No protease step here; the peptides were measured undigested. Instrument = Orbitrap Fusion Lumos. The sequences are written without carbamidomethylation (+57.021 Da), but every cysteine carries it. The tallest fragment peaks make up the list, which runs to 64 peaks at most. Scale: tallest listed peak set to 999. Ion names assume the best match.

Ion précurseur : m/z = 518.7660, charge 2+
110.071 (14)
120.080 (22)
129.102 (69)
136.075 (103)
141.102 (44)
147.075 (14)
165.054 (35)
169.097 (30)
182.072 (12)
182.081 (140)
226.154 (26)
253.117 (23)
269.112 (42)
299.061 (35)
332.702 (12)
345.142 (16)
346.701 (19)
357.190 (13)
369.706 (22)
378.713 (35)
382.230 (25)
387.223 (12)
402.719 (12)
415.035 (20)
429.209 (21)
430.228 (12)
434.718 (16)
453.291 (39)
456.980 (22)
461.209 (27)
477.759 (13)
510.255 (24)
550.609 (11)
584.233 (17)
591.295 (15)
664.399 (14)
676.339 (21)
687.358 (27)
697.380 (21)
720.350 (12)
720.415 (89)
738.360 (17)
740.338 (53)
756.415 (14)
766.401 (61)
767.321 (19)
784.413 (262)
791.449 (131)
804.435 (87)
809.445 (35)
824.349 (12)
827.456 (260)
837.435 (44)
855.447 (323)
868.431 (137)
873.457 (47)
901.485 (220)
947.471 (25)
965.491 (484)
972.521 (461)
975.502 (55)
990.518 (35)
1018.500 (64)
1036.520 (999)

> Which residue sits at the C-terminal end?
Tyrosine, i.e. Y.

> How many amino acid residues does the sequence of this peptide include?
9 residues long.

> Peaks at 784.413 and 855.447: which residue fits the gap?
Gap of 71.034 observed, consistent with residue mass 71.037 for alanine (A).

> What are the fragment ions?
precursor: 1036.52
y8: 965.49
b8: 855.45
b7: 784.41
a8: 827.46
y8-64: 901.49
y1: 182.08
y7: 868.43
b8-64: 791.45
imm Y: 136.08
b7-64: 720.42
y7-64: 804.44
b7-18: 766.40
y6: 740.34
b8-18: 837.44
a2: 141.10
b4: 453.29
b2: 169.10
y8-18: 947.47
precursor-17^2: 510.26
y2: 253.12
b6: 697.38
y6-64: 676.34
y5: 584.23
y7^2: 434.72
a7: 756.42
y7-64^2: 402.72

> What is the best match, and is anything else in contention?
APKRPM(ox)SAY (very strong, 99%)

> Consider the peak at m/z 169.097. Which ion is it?
That's b2 at m/z 169.097, in other words the first 2 residues (AP), charge 1+.